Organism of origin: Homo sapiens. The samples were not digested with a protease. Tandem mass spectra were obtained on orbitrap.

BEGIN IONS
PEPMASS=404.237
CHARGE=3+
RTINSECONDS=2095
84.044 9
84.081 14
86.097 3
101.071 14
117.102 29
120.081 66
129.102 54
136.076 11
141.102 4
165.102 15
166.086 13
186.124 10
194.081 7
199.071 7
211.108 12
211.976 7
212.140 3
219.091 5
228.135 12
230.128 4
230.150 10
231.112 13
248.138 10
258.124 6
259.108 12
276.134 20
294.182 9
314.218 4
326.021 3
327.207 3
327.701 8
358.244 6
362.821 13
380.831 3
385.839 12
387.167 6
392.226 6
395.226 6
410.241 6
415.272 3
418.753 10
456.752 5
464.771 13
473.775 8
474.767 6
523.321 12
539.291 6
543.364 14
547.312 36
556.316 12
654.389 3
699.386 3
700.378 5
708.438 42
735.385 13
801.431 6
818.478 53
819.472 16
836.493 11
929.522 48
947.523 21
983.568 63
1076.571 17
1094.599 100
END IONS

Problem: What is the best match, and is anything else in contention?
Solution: VQFQGKKTKF 0.99

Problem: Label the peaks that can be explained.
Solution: 84.044 (immonium Q-NH3); 84.081 (immonium K-NH3); 101.071 (immonium Q); 120.081 (immonium F); 166.086 (y1); 186.124 (internal GK); 211.108 (b2-NH3); 212.140 (internal KT-H2O); 228.135 (b2); 230.150 (internal KT); 248.138 (internal QF-CO); 276.134 (internal QF); 294.182 (y2); 314.218 (internal GKK); 358.244 (internal KKT); 395.226 (y3); 410.241 (y7-NH3^2); 418.753 (y7^2); 523.321 (y4); 547.312 (y9-H2O^2); 556.316 (y9^2); 708.438 (y6); 818.478 (y7-H2O); 819.472 (y7-NH3); 836.493 (y7); 983.568 (y8); 1094.599 (y9-NH3)

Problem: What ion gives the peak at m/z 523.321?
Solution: The ion y4 gives the peak at m/z 523.321; it corresponds to the last 4 residues (KTKF), charge 1+.

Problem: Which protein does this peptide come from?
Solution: Lupus La protein (SSB, P05455), residues 355 to 364.

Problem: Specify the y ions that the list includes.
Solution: y1, y2, y3, y4, y6, y7, y8 and y9.